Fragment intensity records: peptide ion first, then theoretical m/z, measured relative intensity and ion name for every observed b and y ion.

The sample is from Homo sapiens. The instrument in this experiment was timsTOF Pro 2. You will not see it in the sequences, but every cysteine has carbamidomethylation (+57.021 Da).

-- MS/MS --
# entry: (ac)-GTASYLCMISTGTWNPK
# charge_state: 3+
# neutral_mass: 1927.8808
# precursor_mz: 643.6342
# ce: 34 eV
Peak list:
522.219	920 <b_5>,
645.336	676 <y_5>,
647.800	813 <y_11 2+>,
702.357	225 <y_6>,
803.405	999 <y_7>,
1039.459	793 <b_9>

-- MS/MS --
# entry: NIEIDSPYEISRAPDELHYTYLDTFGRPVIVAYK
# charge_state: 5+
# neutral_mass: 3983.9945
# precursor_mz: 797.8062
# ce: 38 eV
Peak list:
228.134	301 <b_2>,
310.176	170 <y_2>,
357.177	999 <b_3>,
381.213	409 <y_3>,
480.282	199 <y_4>,
625.866	505 <y_11 2+>,
692.434	267 <y_6>,
871.977	477 <y_15 2+>,
915.431	403 <b_16 2+>,
953.509	329 <y_16 2+>,
971.973	170 <b_17 2+>,
1002.609	290 <y_9>,
1149.678	312 <y_10>,
1172.558	494 <b_20 2+>,
1249.142	193 <y_21 2+>,
1261.595	233 <b_11>

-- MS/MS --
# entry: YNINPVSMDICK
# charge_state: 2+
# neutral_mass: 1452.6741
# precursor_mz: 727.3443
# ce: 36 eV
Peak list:
278.114	868 <b_2>,
391.198	430 <b_3>,
420.228	523 <y_3>,
505.241	635 <b_4>,
535.254	336 <y_4>,
666.295	196 <y_5>,
701.362	420 <b_6>,
753.327	514 <y_6>,
788.394	205 <b_7>,
949.448	728 <y_8>,
1063.491	747 <y_9>,
1147.545	93 <b_10>,
1176.575	999 <y_10>